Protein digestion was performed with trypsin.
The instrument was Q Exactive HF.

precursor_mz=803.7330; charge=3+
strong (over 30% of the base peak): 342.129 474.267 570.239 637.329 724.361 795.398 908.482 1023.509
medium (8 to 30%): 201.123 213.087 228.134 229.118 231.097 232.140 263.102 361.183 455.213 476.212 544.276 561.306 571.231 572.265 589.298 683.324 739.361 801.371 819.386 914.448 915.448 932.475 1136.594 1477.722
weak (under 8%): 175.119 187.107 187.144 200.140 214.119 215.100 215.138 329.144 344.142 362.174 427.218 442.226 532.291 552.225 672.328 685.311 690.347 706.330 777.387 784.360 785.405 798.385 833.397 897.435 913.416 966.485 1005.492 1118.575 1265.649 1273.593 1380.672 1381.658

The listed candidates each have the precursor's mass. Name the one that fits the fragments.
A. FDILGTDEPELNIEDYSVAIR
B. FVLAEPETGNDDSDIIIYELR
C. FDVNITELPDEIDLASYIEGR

Candidate C, FDVNITELPDEIDLASYIEGR.

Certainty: 0.99
Fragment annotation: 175.119 is y1 | 187.107 is DV-CO internal | 187.144 is IT-CO internal | 200.140 is NI-CO internal | 201.123 is ID-CO internal | 213.087 is PD internal | 214.119 is VN internal | 215.100 is DV internal | 215.138 is IT internal | 228.134 is NI internal | 229.118 is ID internal | 231.097 is TE internal | 232.140 is y2 | 263.102 is b2 | 329.144 is DVN internal | 342.129 is PDE internal | 361.183 is y3 | 362.174 is b3 | 442.226 is DVNI internal | 455.213 is ELPD internal | 474.267 is y4 | 476.212 is b4 | 561.306 is a5 | 570.239 is PDEID internal | 572.265 is b5-NH3 | 589.298 is b5 | 637.329 is y5 | 672.328 is b6-H2O | 683.324 is PDEIDL internal | 690.347 is b6 | 724.361 is y6 | 739.361 is y13²⁺ | 777.387 is y7-H2O | 795.398 is y7 | 801.371 is b7-H2O | 819.386 is b7 | 908.482 is y8 | 915.448 is b8-NH3 | 932.475 is b8 | 1005.492 is y9-H2O | 1023.509 is y9 | 1118.575 is y10-H2O | 1136.594 is y10 | 1273.593 is b11 | 1380.672 is y12 | 1477.722 is y13